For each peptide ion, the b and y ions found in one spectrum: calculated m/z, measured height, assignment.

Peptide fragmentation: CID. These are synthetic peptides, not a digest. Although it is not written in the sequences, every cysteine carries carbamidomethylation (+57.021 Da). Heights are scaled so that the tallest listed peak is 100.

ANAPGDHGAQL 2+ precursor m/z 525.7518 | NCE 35
(186.087,32.0) b2;
(257.124,35.0) b3;
(260.160,8.0) y2;
(388.219,2.0) y4;
(396.175,4.0) b9 2+;
(397.693,31.0) y8 2+;
(411.199,1.0) b5;
(433.212,43.0) y9 2+;
(460.204,81.0) b10 2+;
(490.233,8.0) y10 2+;
(526.226,2.0) b6;
(640.305,1.0) y6;
(663.284,8.0) b7;
(697.326,4.0) y7;
(720.306,1.0) b8;
(791.343,20.0) b9;
(794.379,100.0) y8;
(865.416,20.0) y9;
(919.402,5.0) b10

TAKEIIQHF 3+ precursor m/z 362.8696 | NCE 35
(166.086,29.7) y1;
(173.092,15.4) b2;
(215.618,6.6) b4 2+;
(272.160,36.3) b5 2+;
(301.187,9.9) b3;
(303.145,16.5) y2;
(328.703,40.6) b6 2+;
(392.732,5.5) b7 2+;
(393.711,1.1) y6 2+;
(430.230,14.3) b4;
(431.204,100.0) y3;
(457.758,84.6) y7 2+;
(461.261,24.2) b8 2+;
(493.277,84.6) y8 2+;
(543.314,90.1) b5;
(544.288,57.1) y4;
(656.398,3.3) b6;
(657.372,3.3) y5;
(784.456,1.1) b7;
(786.414,3.3) y6

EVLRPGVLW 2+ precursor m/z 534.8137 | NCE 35
(205.097,49.0) y1;
(229.118,5.0) b2;
(318.181,78.0) y2;
(342.202,4.0) b3;
(376.227,1.0) b7 2+;
(420.758,3.0) y7 2+;
(432.769,7.0) b8 2+;
(498.303,36.0) b4;
(571.324,100.0) y5;
(727.425,22.0) y6;
(751.446,33.0) b7;
(840.509,16.0) y7;
(864.530,41.0) b8

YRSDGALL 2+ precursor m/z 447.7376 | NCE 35
(132.102,11.0) y1;
(245.186,17.0) y2;
(316.223,2.0) y3;
(320.172,2.0) b2;
(325.648,1.0) b6 2+;
(373.245,11.0) y4;
(382.190,39.0) b7 2+;
(407.204,1.0) b3;
(522.231,3.0) b4;
(575.304,2.0) y6;
(650.289,35.0) b6;
(763.373,100.0) b7

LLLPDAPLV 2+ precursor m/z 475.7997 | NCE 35
(227.175,19.6) b2;
(231.170,5.9) y2;
(328.223,94.1) y3;
(340.259,60.8) b3;
(399.260,9.8) y4;
(437.312,7.8) b4;
(514.287,3.9) y5;
(552.339,9.8) b5;
(611.340,100.0) y6;
(623.376,96.1) b6;
(720.429,11.8) b7;
(724.424,5.9) y7;
(833.513,88.2) b8;
(837.508,3.9) y8

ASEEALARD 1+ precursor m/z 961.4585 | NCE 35
(361.183,2.2) y3;
(417.162,2.2) b4;
(474.267,4.5) y4;
(488.199,9.0) b5;
(545.304,54.0) y5;
(601.283,13.5) b6;
(672.320,4.5) b7;
(674.347,66.3) y6;
(803.389,9.0) y7;
(828.421,100.0) b8;
(890.421,4.5) y8

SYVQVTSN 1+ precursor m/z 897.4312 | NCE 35
(350.171,9.0) b3;
(420.209,15.0) y4;
(478.230,19.0) b4;
(548.267,26.0) y5;
(577.298,100.0) b5;
(647.336,17.0) y6;
(678.346,69.0) b6;
(765.378,52.0) b7

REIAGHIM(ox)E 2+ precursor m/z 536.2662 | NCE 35
(286.151,1.0) b2;
(295.096,30.0) y2;
(332.680,23.0) b6 2+;
(389.222,34.0) b7 2+;
(399.235,6.0) b3;
(408.180,20.0) y3;
(462.740,100.0) b8 2+;
(470.272,7.0) b4;
(527.294,30.0) b5;
(545.239,2.0) y4;
(602.260,4.0) y5;
(664.353,44.0) b6;
(673.297,4.0) y6;
(777.437,52.0) b7;
(786.381,1.0) y7;
(915.424,1.0) y8

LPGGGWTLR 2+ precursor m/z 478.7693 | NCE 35
(211.144,6.0) b2;
(389.251,2.0) y3;
(422.227,100.0) y8 2+;
(575.330,1.0) y4;
(632.352,2.0) y5;
(689.373,2.0) y6;
(746.394,19.0) y7;
(843.447,5.0) y8

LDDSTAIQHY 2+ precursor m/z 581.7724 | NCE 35
(182.081,15.4) y1;
(229.118,30.8) b2;
(319.140,48.7) y2;
(344.145,30.8) b3;
(366.687,2.6) y6 2+;
(431.177,20.5) b4;
(447.199,56.4) y3;
(467.717,23.1) y8 2+;
(491.235,87.2) b9 2+;
(525.230,7.7) y9 2+;
(532.225,17.9) b5;
(560.283,100.0) y4;
(603.262,25.6) b6;
(631.320,79.5) y5;
(716.346,25.6) b7;
(732.367,48.7) y6;
(819.400,30.8) y7;
(844.405,23.1) b8;
(934.427,84.6) y8;
(981.464,25.6) b9;
(1049.453,17.9) y9

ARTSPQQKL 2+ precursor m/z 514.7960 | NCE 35
(228.146,3.0) b2;
(257.143,6.0) b5 2+;
(260.197,15.0) y2;
(307.187,2.0) y5 2+;
(321.172,9.0) b6 2+;
(329.193,2.0) b3;
(385.201,8.0) b7 2+;
(388.255,5.0) y3;
(416.225,27.0) b4;
(449.249,10.0) b8 2+;
(479.277,4.0) y8 2+;
(613.367,9.0) y5;
(641.337,59.0) b6;
(700.399,1.0) y6;
(769.395,100.0) b7;
(801.446,4.0) y7;
(897.490,7.0) b8

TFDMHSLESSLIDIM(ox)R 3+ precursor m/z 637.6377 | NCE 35
(249.123,1.0) b2;
(322.154,4.0) y2;
(332.178,6.0) y5 2+;
(388.720,3.0) y6 2+;
(432.236,2.0) y7 2+;
(435.238,12.0) y3;
(475.752,2.0) y8 2+;
(481.208,3.0) b8 2+;
(524.724,5.0) b9 2+;
(540.274,1.0) y9 2+;
(550.265,71.0) y4;
(568.240,13.0) b10 2+;
(624.782,51.0) b11 2+;
(663.349,100.0) y5;
(681.324,27.0) b12 2+;
(738.837,16.0) b13 2+;
(774.381,1.0) y13 2+;
(776.433,13.0) y6;
(795.379,4.0) b14 2+;
(832.366,12.0) b7;
(863.466,3.0) y7;
(868.897,4.0) b15 2+;
(950.498,3.0) y8;
(961.408,6.0) b8;
(1048.440,3.0) b9;
(1135.472,4.0) b10;
(1248.557,6.0) b11

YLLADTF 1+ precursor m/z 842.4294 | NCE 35
(267.134,1.0) y2;
(277.155,10.0) b2;
(390.239,16.0) b3;
(453.198,5.0) y4;
(461.276,20.0) b4;
(566.282,24.0) y5;
(576.303,47.0) b5;
(677.350,100.0) b6;
(679.366,2.0) y6

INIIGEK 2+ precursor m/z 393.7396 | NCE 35
(147.113,3.0) y1;
(228.134,58.0) b2;
(276.155,1.0) y2;
(333.177,33.0) y3;
(341.218,23.0) b3;
(446.261,44.0) y4;
(454.302,6.0) b4;
(559.345,100.0) y5;
(640.366,3.0) b6;
(673.388,38.0) y6